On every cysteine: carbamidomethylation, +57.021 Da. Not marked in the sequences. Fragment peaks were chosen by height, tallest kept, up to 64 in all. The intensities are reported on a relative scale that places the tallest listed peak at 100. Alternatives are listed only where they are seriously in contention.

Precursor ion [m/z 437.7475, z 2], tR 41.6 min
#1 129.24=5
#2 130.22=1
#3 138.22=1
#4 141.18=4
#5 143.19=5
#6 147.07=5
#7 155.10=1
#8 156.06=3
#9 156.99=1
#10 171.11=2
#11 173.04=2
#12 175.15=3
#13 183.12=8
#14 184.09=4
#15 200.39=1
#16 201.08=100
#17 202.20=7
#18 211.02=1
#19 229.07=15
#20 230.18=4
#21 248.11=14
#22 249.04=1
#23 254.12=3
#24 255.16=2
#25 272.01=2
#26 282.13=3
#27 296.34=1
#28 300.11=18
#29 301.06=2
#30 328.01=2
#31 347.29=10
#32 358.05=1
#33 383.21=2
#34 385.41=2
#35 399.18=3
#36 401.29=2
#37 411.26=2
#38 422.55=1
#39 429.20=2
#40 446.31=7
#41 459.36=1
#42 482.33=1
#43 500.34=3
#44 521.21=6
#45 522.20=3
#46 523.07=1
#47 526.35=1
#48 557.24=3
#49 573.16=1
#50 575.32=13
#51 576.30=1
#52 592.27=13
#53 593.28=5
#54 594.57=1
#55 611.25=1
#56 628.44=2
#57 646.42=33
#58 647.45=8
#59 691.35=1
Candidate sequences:
* DLAEVVTK (confidence 99%)
Mods: none
Calculated monoisotopic mass: 873.4807 Da
Mass error: -0.3 ppm
Share of listed intensity explained: 65%
Cleavages seen: 6 of 7
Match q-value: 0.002
Species: Methylorubrum extorquens
Precursor neutral mass: 873.480 Da
Order taken from the database: D1-L2
Peak assignments:
- y1, 147.07
- a2, 201.08
- b2, 229.07
- y2, 248.11
- b3-H2O, 282.13
- b3, 300.11
- y3, 347.29
- y4, 446.31
- y5-H2O, 557.24
- y5, 575.32
- y5 iso1, 576.30
- y6, 646.42
- y6 iso1, 647.45

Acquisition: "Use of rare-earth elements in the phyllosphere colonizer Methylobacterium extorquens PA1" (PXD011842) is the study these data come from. The sample was obtained from Methylorubrum extorquens PA1. Conditions of this sample: strain: PA1; material: bacterial cells. The proteins had been digested by trypsin. Acquired on Orbitrap Fusion with HCD. Fragment tolerance: 0.5 m/z.